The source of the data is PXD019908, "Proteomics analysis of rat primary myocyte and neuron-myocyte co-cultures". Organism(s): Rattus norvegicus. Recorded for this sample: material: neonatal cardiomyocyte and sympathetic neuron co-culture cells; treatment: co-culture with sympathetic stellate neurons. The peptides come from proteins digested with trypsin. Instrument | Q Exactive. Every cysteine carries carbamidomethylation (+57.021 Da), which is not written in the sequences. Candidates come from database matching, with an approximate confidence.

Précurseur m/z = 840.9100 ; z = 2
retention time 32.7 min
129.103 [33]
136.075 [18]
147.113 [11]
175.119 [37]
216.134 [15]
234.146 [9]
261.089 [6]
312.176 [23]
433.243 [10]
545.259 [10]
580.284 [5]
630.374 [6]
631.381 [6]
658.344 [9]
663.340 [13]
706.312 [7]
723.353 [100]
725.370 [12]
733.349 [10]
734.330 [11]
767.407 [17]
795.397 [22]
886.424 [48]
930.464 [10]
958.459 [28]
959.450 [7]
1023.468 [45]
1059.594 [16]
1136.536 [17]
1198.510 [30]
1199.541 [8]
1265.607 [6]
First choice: SKAEELHYPQGEHR
ID confidence: confident, 99%
Mods: none; Elemental formula: C72H109N23O24; Intensity explained: 66%; Protein's organism: Rattus norvegicus; Specificity: one end was not made by the enzyme; Order not shown by the fragments: S1-K2, A3-E4, P9-E12
Ion assignments: 136.075 -> imm. Y; 175.119 -> y_1; 216.134 -> b_2; 312.176 -> y_2; 545.259 -> b_5; 658.344 -> b_6; 723.353 -> y_6; 733.349 -> y_12++; 767.407 -> a_7; 795.397 -> b_7; 886.424 -> y_7; 930.464 -> a_8; 958.459 -> b_8; 1023.468 -> y_8; 1265.607 -> y_10